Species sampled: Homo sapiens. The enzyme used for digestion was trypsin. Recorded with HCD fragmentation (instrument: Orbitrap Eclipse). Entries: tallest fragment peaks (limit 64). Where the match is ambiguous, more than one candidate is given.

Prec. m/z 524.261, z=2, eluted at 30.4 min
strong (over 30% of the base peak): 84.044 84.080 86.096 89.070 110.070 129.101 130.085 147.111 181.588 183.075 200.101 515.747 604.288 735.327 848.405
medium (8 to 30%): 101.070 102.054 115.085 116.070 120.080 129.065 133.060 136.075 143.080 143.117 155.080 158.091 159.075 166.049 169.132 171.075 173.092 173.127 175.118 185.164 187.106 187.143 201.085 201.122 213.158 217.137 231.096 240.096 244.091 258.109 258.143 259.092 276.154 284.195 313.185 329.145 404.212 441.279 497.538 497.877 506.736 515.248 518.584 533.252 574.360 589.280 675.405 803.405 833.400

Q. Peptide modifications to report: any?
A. Negative.

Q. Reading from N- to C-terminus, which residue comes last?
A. The residue is lysine (K).

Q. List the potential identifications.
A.
- AQLMAEQEK (secure, 99%)

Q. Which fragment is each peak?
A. 147.111: y1 | 276.154: y2 | 404.212: y3 | 533.252: y4 | 604.288: y5 | 735.327: y6 | 848.405: y7 | 200.101: b2 | 313.185: b3 | 129.101: y1-H2O | 130.085: y1-NH3 | 258.143: y2-H2O | 183.075: b2-NH3 | 515.248: parent-H2O++ | 515.747: parent-NH3++ | 173.092: AE-CO internal | 201.085: AE internal | 329.145: AEQ internal | 84.044: immonium E-H2O | 84.080: immonium K-NH3 | 86.096: immonium L/I | 101.070: immonium Q | 102.054: immonium E

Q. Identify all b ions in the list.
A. b2 and b3.